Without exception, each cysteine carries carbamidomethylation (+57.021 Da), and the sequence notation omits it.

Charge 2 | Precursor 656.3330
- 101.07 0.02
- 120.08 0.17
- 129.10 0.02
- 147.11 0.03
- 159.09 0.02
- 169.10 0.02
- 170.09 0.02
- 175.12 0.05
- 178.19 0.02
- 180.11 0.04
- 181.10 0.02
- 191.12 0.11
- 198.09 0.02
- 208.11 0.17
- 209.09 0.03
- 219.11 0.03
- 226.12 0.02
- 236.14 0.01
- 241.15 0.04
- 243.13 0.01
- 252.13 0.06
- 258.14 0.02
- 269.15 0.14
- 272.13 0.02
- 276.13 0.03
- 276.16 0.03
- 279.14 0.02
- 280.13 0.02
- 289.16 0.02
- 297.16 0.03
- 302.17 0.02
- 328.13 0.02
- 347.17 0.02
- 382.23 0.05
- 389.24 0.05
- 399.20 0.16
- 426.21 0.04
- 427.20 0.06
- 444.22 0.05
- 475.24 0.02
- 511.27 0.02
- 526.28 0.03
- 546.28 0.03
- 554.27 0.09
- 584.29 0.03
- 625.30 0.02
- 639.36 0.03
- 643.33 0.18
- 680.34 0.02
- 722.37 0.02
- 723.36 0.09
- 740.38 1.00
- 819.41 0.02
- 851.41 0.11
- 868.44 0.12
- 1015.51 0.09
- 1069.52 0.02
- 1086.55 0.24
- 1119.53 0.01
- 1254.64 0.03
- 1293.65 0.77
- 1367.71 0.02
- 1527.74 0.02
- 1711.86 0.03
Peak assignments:
* 175.12 = y1
* 289.16 = y2
* 475.24 = y3
* 546.28 = y4
* 643.33 = y5
* 740.38 = y6
* 868.44 = y7
* 1015.51 = y8
* 1086.55 = y9
* 226.12 = b2
* 297.16 = b3
* 444.22 = b4
* 272.13 = y2-NH3
* 723.36 = y6-NH3
* 851.41 = y7-NH3
* 1069.52 = y9-NH3
* 208.11 = b2-H2O
* 209.09 = b2-NH3
* 279.14 = b3-H2O
* 280.13 = b3-NH3
* 426.21 = b4-H2O
* 427.20 = b4-NH3
* 554.27 = b5-H2O
* 819.41 = b8-H2O
* 1119.53 = b10-H2O
* 101.07 = a1
* 169.10 = int PA
* 191.12 = int AF-CO
* 219.11 = int AF
* 276.13 = int FQ
* 347.17 = int AFQ
* 120.08 = Imm-F
* 159.09 = Imm-W
Call: QPAFQPPAWNR, probability 99%
PTMs: none
Monoisotopic mass: 1310.6520 Da
Mass error: -0.4 ppm
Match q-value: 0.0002
Measured neutral mass: 1310.651 Da
Stretches of unproven order: Q1-P2

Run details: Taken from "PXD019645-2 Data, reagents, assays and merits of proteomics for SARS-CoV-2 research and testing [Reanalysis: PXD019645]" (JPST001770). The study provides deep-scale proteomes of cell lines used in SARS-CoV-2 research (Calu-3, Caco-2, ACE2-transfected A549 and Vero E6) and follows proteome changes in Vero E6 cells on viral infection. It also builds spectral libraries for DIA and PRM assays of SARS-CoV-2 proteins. Proteins were subjected to digestion with trypsin. Mass spectrometer used: Orbitrap Fusion Lumos.